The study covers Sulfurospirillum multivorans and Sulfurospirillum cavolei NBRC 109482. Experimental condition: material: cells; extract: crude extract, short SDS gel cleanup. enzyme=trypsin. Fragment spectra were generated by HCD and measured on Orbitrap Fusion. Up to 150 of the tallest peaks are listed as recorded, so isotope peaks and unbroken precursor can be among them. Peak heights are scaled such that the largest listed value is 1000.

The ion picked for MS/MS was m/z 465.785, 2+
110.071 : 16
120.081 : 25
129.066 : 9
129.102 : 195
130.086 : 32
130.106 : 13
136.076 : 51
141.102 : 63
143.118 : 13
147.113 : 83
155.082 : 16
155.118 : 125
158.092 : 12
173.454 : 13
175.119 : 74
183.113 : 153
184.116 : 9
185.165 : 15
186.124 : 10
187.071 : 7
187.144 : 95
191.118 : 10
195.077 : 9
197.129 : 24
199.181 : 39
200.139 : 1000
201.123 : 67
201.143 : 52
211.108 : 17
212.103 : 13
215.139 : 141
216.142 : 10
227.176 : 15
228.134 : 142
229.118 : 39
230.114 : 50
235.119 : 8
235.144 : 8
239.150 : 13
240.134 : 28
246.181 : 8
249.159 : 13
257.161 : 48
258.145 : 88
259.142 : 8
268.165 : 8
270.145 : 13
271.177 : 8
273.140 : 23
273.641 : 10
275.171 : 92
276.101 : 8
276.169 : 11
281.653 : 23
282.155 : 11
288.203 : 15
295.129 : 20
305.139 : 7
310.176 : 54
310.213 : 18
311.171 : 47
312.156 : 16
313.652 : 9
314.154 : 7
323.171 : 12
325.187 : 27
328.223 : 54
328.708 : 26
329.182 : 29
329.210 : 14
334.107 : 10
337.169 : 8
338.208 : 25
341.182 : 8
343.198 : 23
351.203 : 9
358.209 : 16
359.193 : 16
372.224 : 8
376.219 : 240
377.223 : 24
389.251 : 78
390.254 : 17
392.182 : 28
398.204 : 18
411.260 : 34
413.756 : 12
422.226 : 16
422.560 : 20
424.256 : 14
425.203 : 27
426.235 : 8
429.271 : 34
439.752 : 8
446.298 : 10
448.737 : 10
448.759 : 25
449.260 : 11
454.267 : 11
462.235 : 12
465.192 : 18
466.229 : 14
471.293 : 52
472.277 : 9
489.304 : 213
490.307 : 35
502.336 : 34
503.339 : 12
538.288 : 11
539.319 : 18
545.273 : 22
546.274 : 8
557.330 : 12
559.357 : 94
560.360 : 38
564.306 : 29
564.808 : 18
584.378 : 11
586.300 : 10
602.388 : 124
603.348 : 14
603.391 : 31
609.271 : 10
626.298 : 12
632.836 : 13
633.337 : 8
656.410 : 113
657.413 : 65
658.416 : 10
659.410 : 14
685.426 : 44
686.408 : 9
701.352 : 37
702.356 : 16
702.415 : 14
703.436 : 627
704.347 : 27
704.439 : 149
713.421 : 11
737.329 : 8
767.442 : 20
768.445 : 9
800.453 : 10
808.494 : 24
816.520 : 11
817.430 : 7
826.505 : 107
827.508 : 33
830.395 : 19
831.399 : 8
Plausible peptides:
1) NITILTQK, very high, 99%
Mods: none; Formula: C41H75N11O13; Calculated monoisotopic mass: 929.5546 Da; Share of listed intensity explained: 62%; Backbone bonds with an ion: 7 of 7; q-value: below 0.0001; From protein: DNA recombination-mediator protein A (SMUL_2017, A0AA86E2Z8); Organism: Sulfurospirillum multivorans; Precursor neutral mass: 929.555 Da; Order taken from the database: none
Annotation:
m/z 129.10: y1-H2O
m/z 130.09: y1-NH3
m/z 130.11: y1-H2O M+1
m/z 147.11: y1
m/z 187.14: internal IT-CO
m/z 197.13: internal IT-H2O
m/z 199.18: internal IL-CO
m/z 200.14: a2
m/z 201.14: a2 M+1
m/z 211.11: b2-NH3
m/z 212.10: internal TQ-H2O
m/z 215.14: internal IT
m/z 216.14: internal IT M+1
m/z 227.18: internal IL
m/z 228.13: b2
m/z 230.11: internal TQ
m/z 257.16: y2-H2O
m/z 258.15: y2-NH3
m/z 275.17: y2
m/z 310.21: internal ITI-H2O
m/z 311.17: b3-H2O
m/z 312.16: b3-NH3
m/z 325.19: internal LTQ-H2O
m/z 328.22: internal ITI
m/z 329.18: b3
m/z 343.20: internal LTQ
m/z 358.21: y3-H2O
m/z 359.19: y3-NH3
m/z 376.22: y3
m/z 377.22: y3 M+1
m/z 424.26: b4-H2O
m/z 429.27: internal TILT
m/z 471.29: y4-H2O
m/z 472.28: y4-NH3
m/z 489.30: y4
m/z 490.31: y4 M+1
m/z 584.38: y5-H2O
m/z 602.39: y5
m/z 603.39: y5 M+1
m/z 685.43: y6-H2O
m/z 686.41: y6-NH3
m/z 703.44: y6
m/z 704.44: y6 M+1
m/z 816.52: y7
Probably mixed in: FKGEM[Oxidation]QPGITLR/3 at m/z 464.92, with y1 175.12, b2 276.17, y2 288.20, y3 389.25, b4 462.24, y4 502.34, y5 559.36, b5 609.27, y6 656.41, b6 737.33